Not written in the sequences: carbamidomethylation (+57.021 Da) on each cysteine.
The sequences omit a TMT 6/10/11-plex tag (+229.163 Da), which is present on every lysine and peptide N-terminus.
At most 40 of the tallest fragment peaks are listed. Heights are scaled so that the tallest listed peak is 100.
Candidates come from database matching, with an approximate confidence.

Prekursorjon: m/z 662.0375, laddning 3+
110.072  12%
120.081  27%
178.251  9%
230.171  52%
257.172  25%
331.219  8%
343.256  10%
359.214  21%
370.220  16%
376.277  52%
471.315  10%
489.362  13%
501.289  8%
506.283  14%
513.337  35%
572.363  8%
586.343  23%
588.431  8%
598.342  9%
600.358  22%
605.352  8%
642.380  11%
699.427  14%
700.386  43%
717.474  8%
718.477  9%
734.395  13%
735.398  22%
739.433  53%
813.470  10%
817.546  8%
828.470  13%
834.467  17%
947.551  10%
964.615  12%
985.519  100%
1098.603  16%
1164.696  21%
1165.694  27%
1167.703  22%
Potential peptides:
#1 LQDNIGDIFPEHK: 99%
Modifications: only the fixed ones
Elemental formula: C84[13C]8H144N20[15N]2O26
Precursor mass error: +3.8 ppm
Matched intensity: 60%
Neutral mass: 1983.091 Da
Fragment assignments:
H immonium	110.072
F immonium	120.081
whole tag	230.171
y2^2	257.172
b1	343.256
y4^2	370.220
y1	376.277
b2	471.315
y2	513.337
b3	586.343
y3	642.380
b4	700.386
y4	739.433
b5	813.470
b7	985.519
b8	1098.603
Probable co-eluting peptide: EFVEVLK, charge 2, m/z 661.41; its peaks: y2 489.362, b2 506.283, y3 588.431, b3 605.352, y4 717.474, b4 734.395

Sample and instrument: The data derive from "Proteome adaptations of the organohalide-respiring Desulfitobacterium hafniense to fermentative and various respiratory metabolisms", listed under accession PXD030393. Sample species: Desulfitobacterium hafniense DCB-2. Desulfitobacterium hafniense strain DCB-2 was grown in six conditions (pyruvate fermentation and five respiratory combinations of electron donors: pyruvate, lactate, H2; and acceptors: fumarate, the organohalide 3-chloro-4-hydroxyphenylacetate) to identify proteins linked to each energy metabolism. Triplicate cultures (18 samples) were split over two TMT10plex sets with a pooled bridge channel, each set fractionated into 12 OFF-Gel fractions. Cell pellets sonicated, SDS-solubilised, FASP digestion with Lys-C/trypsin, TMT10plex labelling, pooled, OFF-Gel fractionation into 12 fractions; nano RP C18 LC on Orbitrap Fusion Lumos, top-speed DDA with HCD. Sample details: strain: DCB-2; material: cells; extract: OFF-Gel peptide fraction; fraction: 01. The digest was prepared with trypsin. Measured on Orbitrap Fusion Lumos (HCD).